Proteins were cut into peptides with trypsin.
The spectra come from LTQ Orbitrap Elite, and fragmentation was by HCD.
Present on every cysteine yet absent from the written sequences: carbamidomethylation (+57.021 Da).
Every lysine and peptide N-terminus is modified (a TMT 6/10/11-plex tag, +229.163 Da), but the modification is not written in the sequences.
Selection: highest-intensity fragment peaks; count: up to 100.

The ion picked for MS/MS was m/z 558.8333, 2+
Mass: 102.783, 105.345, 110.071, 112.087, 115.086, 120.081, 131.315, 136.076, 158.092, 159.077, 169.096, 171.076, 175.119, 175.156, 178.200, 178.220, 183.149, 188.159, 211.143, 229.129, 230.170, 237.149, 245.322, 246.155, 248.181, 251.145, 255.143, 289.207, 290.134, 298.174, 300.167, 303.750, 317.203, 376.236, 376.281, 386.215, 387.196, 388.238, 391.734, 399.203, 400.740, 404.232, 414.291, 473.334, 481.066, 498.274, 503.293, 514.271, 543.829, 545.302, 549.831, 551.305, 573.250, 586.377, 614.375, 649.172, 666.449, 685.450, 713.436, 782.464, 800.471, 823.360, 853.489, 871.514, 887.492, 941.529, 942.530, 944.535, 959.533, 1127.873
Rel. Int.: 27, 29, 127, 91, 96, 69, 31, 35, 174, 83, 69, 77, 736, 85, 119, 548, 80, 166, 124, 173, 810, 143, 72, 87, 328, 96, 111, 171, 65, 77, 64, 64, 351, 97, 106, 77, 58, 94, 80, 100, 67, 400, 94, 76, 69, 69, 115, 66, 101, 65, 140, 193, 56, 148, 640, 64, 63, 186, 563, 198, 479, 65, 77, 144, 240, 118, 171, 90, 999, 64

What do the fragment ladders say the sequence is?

Taking the precursor at m/z 558.8333 with its charge of 2+, we get a neutral mass of 1115.652 Da.

Here is the y series, read from the C-terminus and starting from water plus a proton (19.018):
y1 175.119: +156.101 = R
y2 246.155: +71.036 = A
y 503.293: +257.138 = maybe R + T; order not shown
Delta (MH+ - last y): 613.37 = a gap, left open

b series, N-terminal residue first, counted from a proton (1.007):
b1 317.203: +316.196 = S with the terminal +229.16
b2 404.232: +87.029 = S
b4 614.375: +210.143 = maybe L/I + P; order not shown
b5 713.436: +99.061 = V
b6 800.471: +87.035 = S
b7 871.514: +71.043 = A
Taking water and the last b ion from MH+ leaves 227.13 = maybe A + R, or L/I + N, or Q + V; order not shown

Result: SS[210.143]VSAAR, incomplete where a mass is shown.

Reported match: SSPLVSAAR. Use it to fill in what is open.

The gap of 210.143 is PL, calculated 210.137.
Total: 1115.650 Da calculated, 1115.652 Da from the precursor.

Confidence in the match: 99%
Fragment annotation:
* 112.087 = immonium R-NH3
* 158.092 = y_1-NH3
* 159.077 = int SA
* 175.119 = y_1
* 183.149 = int PL-CO
* 211.143 = int PL
* 229.129 = y_2-NH3
* 230.170 = intact tag
* 246.155 = y_2
* 289.207 = a_1
* 298.174 = int SPL
* 300.167 = y_3-NH3
* 317.203 = b_1
* 376.236 = a_2
* 386.215 = y_4-H2O
* 387.196 = y_4-NH3
* 391.734 = y_8-H2O²⁺
* 400.740 = y_8²⁺
* 404.232 = b_2
* 503.293 = y_5
* 549.831 = precursor-H2O²⁺
* 586.377 = a_4
* 614.375 = b_4
* 713.436 = b_5
* 782.464 = b_6-H2O
* 800.471 = b_6
* 853.489 = b_7-H2O
* 871.514 = b_7
* 942.530 = b_8